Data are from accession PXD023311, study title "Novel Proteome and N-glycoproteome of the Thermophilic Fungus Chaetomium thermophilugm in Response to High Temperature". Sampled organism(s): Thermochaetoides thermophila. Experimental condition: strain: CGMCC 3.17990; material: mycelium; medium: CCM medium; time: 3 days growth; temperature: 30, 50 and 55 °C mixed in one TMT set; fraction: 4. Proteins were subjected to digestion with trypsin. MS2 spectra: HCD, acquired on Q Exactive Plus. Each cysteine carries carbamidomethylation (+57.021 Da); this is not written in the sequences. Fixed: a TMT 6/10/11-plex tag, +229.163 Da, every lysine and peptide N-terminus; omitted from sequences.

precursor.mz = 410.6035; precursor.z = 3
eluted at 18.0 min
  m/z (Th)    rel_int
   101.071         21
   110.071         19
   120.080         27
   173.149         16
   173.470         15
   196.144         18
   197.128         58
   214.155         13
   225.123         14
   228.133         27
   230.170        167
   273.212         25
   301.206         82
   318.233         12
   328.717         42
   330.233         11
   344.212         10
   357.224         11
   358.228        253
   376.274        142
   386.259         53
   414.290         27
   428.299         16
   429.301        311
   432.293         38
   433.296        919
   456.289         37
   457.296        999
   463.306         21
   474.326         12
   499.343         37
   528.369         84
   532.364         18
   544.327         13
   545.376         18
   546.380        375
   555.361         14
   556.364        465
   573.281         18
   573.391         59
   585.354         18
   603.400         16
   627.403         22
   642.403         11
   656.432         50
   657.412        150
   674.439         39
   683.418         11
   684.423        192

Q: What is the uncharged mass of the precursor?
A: Using (m/z − 1.00728) × 3, the mass is 1228.789 Da.

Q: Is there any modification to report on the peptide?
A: None.

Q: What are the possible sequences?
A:
1. AGVVQLGK: 99%

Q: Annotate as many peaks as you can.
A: {"376.274": "y1 +K", "433.296": "y2 +G", "546.380": "y3 +L", "674.439": "y4 +Q", "301.206": "b1 +A", "358.228": "b2 +G", "457.296": "b3 +V", "556.364": "b4 +V", "684.423": "b5 +Q", "528.369": "y3-H2O", "656.432": "y4-H2O", "657.412": "y4-NH3", "273.212": "a1", "330.233": "a2", "429.301": "a3", "228.133": "internal-VQ", "101.071": "immonium Q", "230.170": "cleaved tag"}